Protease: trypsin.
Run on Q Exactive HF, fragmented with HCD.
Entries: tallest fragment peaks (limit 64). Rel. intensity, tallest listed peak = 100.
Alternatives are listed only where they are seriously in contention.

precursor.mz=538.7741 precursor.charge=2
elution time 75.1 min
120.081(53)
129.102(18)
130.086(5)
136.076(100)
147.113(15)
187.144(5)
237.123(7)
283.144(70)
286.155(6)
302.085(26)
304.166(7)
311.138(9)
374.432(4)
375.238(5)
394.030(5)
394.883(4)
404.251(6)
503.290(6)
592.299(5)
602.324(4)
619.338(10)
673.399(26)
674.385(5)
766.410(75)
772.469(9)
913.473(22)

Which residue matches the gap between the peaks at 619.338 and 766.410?
A residue mass of 147.068, that of phenylalanine (F), matches the observed gap of 147.072.

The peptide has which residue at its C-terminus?
K, lysine.

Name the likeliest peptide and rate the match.
1) YFFNTSGIK (0.99)

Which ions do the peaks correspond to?
ion	m/z
y1	147.113
y4	404.251
y6	619.338
y7	766.410
y8	913.473
b2	311.138
y1-H2O	129.102
y1-NH3	130.086
y6-NH3	602.324
a2	283.144
immonium F	120.081
immonium Y	136.076

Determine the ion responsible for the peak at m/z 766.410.
m/z 766.410 is assigned as y7, that is, the last 7 residues (FNTSGIK), charge 1+.